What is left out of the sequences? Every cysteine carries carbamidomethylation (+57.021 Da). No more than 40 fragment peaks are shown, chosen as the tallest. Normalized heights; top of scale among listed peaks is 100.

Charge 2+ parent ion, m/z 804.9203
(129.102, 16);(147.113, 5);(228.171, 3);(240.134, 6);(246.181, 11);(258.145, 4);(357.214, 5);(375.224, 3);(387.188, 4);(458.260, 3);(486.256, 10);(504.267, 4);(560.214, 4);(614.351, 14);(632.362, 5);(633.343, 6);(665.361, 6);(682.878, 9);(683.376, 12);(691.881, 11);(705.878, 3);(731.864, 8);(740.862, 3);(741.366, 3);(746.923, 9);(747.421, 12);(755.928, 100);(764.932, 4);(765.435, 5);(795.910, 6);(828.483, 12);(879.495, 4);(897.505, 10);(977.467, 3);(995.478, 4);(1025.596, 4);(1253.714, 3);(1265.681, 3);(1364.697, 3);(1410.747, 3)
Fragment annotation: 147.113 is y1, 228.171 is b2, 357.214 is b3, 486.256 is b4, 614.351 is b5, 731.864 is b12++, 129.102 is y1-H2O, 458.260 is a4, 795.910 is precursor-H2O++
Suggested sequence: KVEEKLYWQGNSK (90%)
Modifications: none | Chemical formula: C73H113N19O22 | Calculated monoisotopic mass: 1607.8308 Da | Matched intensity: 20% | Bonds covered: 5 of 12 | Protein's organism: Mus musculus | Residues whose order the peaks leave open: K1-V2, L6-S12

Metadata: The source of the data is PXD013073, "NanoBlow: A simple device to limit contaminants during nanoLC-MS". This sample is of Mus musculus origin. Protein digestion was performed with trypsin. Fragmentation was carried out by HCD, with Q Exactive as the instrument.